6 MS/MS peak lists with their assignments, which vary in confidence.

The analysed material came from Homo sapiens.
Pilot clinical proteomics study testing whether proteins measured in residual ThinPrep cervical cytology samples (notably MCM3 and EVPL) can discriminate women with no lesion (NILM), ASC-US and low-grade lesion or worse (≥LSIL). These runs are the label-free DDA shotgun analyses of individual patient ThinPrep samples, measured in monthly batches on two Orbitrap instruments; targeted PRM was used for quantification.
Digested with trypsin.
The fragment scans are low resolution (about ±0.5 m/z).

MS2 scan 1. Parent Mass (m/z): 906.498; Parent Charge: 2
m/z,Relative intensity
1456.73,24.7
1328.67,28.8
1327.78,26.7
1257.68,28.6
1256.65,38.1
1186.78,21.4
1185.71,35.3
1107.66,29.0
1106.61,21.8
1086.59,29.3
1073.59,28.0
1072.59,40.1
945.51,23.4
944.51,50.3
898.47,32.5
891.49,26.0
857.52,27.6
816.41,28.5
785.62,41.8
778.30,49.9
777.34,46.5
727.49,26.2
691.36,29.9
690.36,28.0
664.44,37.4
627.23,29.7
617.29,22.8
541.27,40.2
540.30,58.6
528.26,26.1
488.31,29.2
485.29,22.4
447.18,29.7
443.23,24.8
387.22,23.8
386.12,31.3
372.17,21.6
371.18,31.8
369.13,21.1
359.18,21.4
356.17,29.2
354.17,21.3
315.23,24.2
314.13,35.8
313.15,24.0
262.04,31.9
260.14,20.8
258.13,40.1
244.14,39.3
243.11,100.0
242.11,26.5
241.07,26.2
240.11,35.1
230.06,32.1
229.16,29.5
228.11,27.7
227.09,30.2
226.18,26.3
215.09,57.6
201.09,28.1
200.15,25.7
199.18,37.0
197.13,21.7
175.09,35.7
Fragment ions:
175.09  y1
359.18  y3
488.31  y4
617.29  y5
816.41  y7
944.51  y8
1072.59  y9
1185.71  y10
1256.65  y11
1327.78  y12
664.44  y12++
1456.73  y13
785.62  y14++
243.11  b2
356.17  b3
485.29  b4
627.23  b6
229.16  y2-NH3
215.09  a2
528.26  a5
727.49  b13++ or y6-H2O
898.47  p-NH3++
945.51  y8 isotope
1073.59  y9 isotope
1186.78  y10 isotope
1257.68  y11 isotope
Peptide call: VE[Methyl]LEAALQQAKEELAR
Match confidence: 0.90
Modified residues: methylation on E2
Theoretical neutral mass: 1810.9789 Da
Backbone bonds with an ion: 12 of 15
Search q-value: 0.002

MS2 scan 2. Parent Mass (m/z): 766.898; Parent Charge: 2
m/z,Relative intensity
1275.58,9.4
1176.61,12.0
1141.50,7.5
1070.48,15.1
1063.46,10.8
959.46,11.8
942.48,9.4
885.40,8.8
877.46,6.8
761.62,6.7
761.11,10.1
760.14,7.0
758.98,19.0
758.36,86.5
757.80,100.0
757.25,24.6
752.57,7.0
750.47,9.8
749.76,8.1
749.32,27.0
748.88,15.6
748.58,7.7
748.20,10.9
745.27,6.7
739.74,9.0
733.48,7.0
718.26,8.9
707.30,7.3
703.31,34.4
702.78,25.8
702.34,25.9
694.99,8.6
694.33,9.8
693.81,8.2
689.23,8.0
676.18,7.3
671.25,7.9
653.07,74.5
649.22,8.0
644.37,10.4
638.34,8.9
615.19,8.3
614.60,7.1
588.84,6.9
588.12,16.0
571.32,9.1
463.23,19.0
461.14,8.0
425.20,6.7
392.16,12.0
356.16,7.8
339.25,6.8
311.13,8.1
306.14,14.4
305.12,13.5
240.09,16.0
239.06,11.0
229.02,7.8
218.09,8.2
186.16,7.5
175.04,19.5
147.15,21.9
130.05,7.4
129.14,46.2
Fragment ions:
147.15  y1
218.09  y2
305.12  y3
392.16  y4
463.23  y5
653.07  y12++
229.02  b2
885.40  b7
942.48  b8
1070.48  b9
1141.50  b10
571.32  b10++
693.81  b13++
129.14  y1-H2O
757.80  p-H2O++
Peptide call: LDELR[Methyl]DEGKASSAK
Match confidence: 0.35
Other contenders: LDELRDE[Methyl]GKASSAK (0.25); LDELRD[Methyl]EGKASSAK (0.20); LDE[Methyl]LRDEGKASSAK (0.10)
The site of the modification is ambiguous.

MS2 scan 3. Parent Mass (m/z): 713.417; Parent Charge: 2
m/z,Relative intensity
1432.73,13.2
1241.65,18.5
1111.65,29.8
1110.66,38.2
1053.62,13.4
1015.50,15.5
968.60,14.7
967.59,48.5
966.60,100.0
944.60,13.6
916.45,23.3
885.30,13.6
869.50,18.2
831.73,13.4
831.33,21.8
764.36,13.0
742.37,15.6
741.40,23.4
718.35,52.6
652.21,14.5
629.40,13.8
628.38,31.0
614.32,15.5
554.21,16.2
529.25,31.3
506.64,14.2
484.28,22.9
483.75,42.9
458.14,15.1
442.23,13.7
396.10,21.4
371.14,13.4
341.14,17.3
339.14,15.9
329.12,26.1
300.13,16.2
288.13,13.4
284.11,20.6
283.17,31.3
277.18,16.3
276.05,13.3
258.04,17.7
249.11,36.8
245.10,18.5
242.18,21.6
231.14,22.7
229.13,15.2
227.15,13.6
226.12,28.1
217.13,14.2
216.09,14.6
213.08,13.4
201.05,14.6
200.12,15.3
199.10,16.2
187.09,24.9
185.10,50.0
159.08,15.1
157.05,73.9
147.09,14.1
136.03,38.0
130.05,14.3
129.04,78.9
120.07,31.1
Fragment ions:
458.14  y4
529.25  y5
628.38  y6
741.40  y7
371.14  y7++
869.50  y8
966.60  y9
483.75  y9++
1053.62  y10
1110.66  y11
1241.65  y12
185.10  b2
442.23  b5-H2O
157.05  a2
288.13  a3 or y2
629.40  y6 isotope
967.59  y9 isotope
1111.65  y11 isotope
Peptide call: ALMGSPQLVAAVVR[Methyl]
Match confidence: 0.85
Modified residues: methylation on R14
Theoretical neutral mass: 1424.8174 Da
Backbone bonds with an ion: 9 of 13
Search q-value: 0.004

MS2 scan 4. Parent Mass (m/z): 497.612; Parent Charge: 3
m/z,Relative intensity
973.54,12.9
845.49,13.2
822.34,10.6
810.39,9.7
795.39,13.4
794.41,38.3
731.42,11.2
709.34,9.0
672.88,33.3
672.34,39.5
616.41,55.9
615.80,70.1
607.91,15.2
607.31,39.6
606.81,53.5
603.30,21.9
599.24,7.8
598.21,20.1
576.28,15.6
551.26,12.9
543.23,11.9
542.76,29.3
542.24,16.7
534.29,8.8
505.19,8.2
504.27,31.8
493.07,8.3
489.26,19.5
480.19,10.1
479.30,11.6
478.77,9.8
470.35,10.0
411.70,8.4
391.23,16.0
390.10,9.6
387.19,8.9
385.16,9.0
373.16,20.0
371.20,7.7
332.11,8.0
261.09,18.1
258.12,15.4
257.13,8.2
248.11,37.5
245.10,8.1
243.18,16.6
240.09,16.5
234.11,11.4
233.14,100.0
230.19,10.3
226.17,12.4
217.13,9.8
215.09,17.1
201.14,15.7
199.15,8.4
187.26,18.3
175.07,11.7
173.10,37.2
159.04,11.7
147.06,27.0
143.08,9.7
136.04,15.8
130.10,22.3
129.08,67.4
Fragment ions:
147.06  y1
248.11  y2
391.23  y3
504.27  y4
603.30  y5
731.42  y6
845.49  y7
973.54  y8
615.80  y10++
672.34  y11++
261.09  b2
390.10  b3
129.08  y1-H2O
606.81  y10-H2O++
233.14  a2
551.26  y9++ or b9++
505.19  y4 isotope
Peptide call: FLEQQNKVLE[Methyl]TK
Match confidence: 0.90
Modified residues: methylation on E10
Theoretical neutral mass: 1489.8140 Da
Backbone bonds with an ion: 11 of 11
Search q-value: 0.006

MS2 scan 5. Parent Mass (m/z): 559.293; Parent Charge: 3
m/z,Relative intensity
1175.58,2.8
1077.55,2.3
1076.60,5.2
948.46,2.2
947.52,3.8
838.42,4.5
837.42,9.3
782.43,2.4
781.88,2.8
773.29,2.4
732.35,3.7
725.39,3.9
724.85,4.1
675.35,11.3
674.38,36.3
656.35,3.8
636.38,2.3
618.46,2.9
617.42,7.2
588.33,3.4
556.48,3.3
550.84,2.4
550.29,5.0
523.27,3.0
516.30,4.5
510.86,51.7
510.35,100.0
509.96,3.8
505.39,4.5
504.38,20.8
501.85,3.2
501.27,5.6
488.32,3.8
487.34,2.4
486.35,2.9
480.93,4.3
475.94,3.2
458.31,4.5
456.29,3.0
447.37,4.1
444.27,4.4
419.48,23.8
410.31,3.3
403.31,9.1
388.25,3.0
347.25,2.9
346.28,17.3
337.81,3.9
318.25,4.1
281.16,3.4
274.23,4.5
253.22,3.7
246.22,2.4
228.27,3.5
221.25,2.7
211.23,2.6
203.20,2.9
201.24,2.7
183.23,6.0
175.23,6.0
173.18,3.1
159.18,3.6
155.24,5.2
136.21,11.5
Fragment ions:
274.23  b3
488.32  y5-NH3
159.18  a2
Peptide call: DASKC[Carbamidomethyl]LATGPGIASTVK
Match confidence: 0.55

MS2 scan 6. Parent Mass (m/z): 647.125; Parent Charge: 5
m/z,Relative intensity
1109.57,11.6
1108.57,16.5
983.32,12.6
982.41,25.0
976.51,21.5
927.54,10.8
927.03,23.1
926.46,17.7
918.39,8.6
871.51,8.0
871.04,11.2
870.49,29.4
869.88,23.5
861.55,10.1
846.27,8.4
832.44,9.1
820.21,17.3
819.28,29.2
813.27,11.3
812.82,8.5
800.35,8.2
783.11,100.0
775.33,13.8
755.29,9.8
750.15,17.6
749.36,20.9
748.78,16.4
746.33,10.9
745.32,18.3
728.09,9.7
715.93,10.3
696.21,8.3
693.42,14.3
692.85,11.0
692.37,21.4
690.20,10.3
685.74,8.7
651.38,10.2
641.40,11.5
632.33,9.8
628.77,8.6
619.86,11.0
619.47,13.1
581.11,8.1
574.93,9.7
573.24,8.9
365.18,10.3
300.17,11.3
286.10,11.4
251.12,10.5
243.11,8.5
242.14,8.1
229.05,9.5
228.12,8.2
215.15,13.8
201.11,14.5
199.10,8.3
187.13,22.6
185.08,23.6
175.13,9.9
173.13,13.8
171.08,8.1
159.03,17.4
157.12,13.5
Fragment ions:
175.13  y1
573.24  y5
813.27  y14++
869.88  y15++
926.46  y16++
201.11  b3++
819.28  b7
982.41  b8
157.12  y1-H2O
286.10  b2-H2O
976.51  b17++ or y17++
820.21  b7 isotope
983.32  b8 isotope
Peptide call: RM[Oxidation]PCAEDYLSVVLNQLCVLHEKTPVSDR
Match confidence: 0.90
Modified residues: oxidation on M2
Theoretical neutral mass: 3230.5886 Da
Backbone bonds with an ion: 8 of 27
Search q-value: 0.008